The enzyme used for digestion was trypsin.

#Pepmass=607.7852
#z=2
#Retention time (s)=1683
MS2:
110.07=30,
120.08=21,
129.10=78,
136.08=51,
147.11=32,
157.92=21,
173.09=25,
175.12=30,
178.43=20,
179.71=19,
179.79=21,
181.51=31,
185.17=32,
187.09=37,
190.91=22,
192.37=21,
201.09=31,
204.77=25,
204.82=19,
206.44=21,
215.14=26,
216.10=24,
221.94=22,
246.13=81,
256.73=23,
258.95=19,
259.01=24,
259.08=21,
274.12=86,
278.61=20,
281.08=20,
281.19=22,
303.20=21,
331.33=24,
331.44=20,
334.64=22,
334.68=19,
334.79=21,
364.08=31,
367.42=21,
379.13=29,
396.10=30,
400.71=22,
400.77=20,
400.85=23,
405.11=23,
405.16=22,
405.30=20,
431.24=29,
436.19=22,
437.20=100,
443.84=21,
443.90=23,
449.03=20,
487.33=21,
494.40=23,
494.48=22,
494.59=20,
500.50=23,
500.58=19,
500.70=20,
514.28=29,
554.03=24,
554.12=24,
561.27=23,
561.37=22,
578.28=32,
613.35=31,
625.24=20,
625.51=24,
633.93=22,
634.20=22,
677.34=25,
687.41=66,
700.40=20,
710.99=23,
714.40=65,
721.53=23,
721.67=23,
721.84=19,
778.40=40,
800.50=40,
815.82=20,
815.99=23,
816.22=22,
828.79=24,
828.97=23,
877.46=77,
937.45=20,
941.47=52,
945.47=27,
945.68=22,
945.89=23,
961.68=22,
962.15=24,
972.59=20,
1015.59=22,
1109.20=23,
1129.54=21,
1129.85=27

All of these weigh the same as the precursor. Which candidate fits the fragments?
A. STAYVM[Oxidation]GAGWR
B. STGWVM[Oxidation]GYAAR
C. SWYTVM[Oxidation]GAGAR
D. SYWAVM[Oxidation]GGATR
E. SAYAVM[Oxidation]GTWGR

Selected: C, SWYTVM[Oxidation]GAGAR.

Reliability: secure, 99%
Annotation:
mz,ion
274.12,b2
246.13,a2
877.46,y9-CH4SO
714.40,y8-CH4SO
941.47,y9
136.08,imm(Y)
778.40,y8
578.28,y6
613.35,y7-CH4SO
175.12,y1
431.24,y5
514.28,y6-CH4SO